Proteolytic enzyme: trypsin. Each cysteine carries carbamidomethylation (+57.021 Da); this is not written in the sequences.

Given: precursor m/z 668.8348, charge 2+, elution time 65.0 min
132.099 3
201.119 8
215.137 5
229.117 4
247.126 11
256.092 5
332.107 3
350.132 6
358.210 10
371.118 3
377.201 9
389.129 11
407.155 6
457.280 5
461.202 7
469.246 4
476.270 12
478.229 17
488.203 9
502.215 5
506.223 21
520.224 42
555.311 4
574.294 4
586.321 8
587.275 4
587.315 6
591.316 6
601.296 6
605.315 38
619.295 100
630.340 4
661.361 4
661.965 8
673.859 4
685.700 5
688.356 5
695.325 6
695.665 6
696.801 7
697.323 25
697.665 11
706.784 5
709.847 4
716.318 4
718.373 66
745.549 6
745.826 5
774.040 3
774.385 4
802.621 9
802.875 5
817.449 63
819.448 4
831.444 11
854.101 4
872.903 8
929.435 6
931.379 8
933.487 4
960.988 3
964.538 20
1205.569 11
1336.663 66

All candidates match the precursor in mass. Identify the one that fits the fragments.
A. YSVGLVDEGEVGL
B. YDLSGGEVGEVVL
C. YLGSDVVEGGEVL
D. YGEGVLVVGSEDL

Selected: D, YGEGVLVVGSEDL. Matched b and y ions stand at 1 for A, 1 for B, 1 for C and 10 for D.

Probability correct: 99%
What each peak is: y2-H2O 229.12 | y2 247.13 | int. SED 332.11 | b3 350.13 | int. GSED 389.13 | b4 407.16 | a5 478.23 | y5-H2O 502.22 | b5 506.22 | y5 520.22 | b6-H2O 601.30 | y6 619.30 | b7 718.37 | b8 817.45 | y8 831.44 | b12 1205.57 | precursor 1336.66